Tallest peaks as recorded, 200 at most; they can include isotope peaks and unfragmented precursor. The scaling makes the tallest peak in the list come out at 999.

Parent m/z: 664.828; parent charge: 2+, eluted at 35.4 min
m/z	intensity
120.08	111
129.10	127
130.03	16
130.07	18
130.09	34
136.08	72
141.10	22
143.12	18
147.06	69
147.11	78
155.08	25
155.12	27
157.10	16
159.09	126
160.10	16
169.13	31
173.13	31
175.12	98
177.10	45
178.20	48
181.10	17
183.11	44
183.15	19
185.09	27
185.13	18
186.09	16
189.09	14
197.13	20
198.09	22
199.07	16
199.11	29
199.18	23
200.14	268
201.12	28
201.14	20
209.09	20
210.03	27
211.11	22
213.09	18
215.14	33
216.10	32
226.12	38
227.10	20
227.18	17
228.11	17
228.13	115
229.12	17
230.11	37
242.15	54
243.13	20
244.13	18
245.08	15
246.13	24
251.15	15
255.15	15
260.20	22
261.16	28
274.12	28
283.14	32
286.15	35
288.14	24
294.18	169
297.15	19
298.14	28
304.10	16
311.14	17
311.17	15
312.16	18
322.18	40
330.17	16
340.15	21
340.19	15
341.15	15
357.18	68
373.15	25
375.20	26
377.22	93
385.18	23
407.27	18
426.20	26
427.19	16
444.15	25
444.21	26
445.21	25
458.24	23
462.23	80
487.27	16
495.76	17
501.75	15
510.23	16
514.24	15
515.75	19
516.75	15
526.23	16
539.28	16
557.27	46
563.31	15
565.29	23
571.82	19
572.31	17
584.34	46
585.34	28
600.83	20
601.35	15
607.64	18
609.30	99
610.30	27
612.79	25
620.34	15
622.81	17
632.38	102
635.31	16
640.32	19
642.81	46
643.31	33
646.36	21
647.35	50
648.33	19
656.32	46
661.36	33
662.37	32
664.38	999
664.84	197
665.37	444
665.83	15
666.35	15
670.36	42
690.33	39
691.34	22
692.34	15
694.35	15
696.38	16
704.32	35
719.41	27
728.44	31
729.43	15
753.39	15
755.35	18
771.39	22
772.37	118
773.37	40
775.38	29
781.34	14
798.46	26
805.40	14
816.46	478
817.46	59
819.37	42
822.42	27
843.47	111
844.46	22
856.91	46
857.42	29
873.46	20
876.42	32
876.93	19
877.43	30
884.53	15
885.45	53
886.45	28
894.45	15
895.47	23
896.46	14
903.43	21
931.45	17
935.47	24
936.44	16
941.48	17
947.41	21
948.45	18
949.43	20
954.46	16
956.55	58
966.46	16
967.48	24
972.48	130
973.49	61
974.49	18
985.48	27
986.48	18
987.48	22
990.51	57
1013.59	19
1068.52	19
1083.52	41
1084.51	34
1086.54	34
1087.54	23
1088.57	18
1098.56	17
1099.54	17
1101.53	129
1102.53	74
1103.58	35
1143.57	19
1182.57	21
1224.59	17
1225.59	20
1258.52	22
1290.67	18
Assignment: NLESLYFSNNK [0.99]
Theoretical neutral mass: 1327.6408 Da
Explained intensity: 25%
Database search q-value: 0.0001
Protein: Volume-regulated anion channel subunit LRRC8D (LRRC8D, Q7L1W4)
Protein's organism: Homo sapiens
Residues the ladder does not order: N1-L2
Ions assigned: y(1) = 147.11; y(2) = 261.16; y(3) = 375.20; y(4) = 462.23; y(5) = 609.30; y(6) = 772.37; y(7) = 885.45; y(8) = 972.48; y(9) = 1101.53; b(2) = 228.13; b(3) = 357.18; b(4) = 444.21; b(8) = 954.46; b(9) = 1068.52; y(1)-18 = 129.10; y(1)-17 = 130.09; y(2)-17 = 244.13; y(4)-17 = 445.21; y(9)-18 = 1083.52; b(2)-17 = 211.11; b(3)-17 = 340.15; b(4)-18 = 426.20; b(4)-17 = 427.19; b(5)-18 = 539.28; b(8)-18 = 936.44; a(2) = 200.14; parent-17^2 = 656.32; internal LES-18 = 312.16; internal LES = 330.17; F immonium = 120.08; Y immonium = 136.08; a(2) M+1 = 201.14; y(5) M+1 = 610.30; y(6) M+1 = 773.37; y(7) M+1 = 886.45; y(8) M+1 = 973.49; y(8) M+2 = 974.49; y(9)-18 M+1 = 1084.51; y(9) M+1 = 1102.53

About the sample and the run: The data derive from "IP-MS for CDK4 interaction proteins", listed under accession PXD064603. The material is from Homo sapiens. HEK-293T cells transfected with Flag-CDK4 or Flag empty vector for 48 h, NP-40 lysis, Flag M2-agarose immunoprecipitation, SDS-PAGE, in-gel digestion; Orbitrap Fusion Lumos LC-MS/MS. Sample details: strain: HEK-293T; material: cells; genotype: Flag empty vector; treatment: anti-Flag immunoprecipitation; time: 48 h after transfection; extract: Flag M2-agarose pull-down, SDS-PAGE. Proteins were proteolysed with trypsin. MS/MS on Orbitrap Fusion Lumos, fragmentation by HCD.